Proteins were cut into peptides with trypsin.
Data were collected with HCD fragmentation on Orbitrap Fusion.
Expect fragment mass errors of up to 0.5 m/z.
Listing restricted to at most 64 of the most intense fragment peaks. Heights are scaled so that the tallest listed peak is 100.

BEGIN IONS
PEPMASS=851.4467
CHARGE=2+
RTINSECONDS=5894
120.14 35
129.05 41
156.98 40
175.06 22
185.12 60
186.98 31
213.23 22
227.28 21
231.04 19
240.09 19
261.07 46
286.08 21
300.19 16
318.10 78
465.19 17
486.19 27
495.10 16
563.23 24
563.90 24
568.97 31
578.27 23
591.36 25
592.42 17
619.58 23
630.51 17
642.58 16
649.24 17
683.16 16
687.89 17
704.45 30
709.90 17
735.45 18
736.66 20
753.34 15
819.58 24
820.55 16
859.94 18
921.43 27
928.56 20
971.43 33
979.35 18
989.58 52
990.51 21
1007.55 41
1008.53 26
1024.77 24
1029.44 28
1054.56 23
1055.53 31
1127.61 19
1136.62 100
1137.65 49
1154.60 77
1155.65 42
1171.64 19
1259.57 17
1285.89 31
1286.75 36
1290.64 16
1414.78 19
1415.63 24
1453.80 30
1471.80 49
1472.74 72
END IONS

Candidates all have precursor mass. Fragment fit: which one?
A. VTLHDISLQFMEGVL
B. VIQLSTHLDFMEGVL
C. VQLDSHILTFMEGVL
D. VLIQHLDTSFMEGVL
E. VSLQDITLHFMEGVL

Final answer: D, VLIQHLDTSFMEGVL. Matched b and y ion counts: 9 for A, 10 for B, 8 for C, 12 for D and 10 for E.

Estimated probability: 99%
Marked peaks: y2 (231.04), b2 (213.23), b5 (591.36), b6 (704.45), b7 (819.58), b9 (1007.55), b10 (1154.60), b12 (1414.78), b13 (1471.80), y13-NH3 (1472.74), b9-H2O (989.58), b10-H2O (1136.62), b13-H2O (1453.80), a2 (185.12), immonium F (120.14), b7 isotope (820.55), b9 isotope (1008.53), b10-H2O isotope (1137.65), b10 isotope (1155.65)